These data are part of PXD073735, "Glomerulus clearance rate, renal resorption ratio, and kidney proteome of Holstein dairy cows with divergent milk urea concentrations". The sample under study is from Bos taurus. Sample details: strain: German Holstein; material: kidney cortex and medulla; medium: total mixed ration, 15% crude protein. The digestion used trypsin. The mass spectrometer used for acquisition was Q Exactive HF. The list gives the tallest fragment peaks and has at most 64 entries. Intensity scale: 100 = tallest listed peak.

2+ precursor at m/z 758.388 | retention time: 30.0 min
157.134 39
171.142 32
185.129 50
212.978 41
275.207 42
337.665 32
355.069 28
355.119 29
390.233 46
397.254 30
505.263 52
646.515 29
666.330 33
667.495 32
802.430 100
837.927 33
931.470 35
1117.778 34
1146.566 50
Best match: ALGQSQEPSLN(deam)DKK
Posterior probability: 99%
PTMs: deamidation on N11 | Calculated mass: 1514.7577 Da | Bonds covered: 7 of 13 | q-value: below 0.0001 | Organism: Bos taurus | Neutral mass: 1514.761 Da | Residues the ladder does not order: A1-L2, G3-Q4, S5-Q6, P8-L10
Ion assignments:
m/z 157.134: a2
m/z 185.129: b2
m/z 275.207: y2
m/z 390.233: y3
m/z 505.263: y4
m/z 666.330: y12++
m/z 802.430: y7
m/z 931.470: y8
m/z 1146.566: y10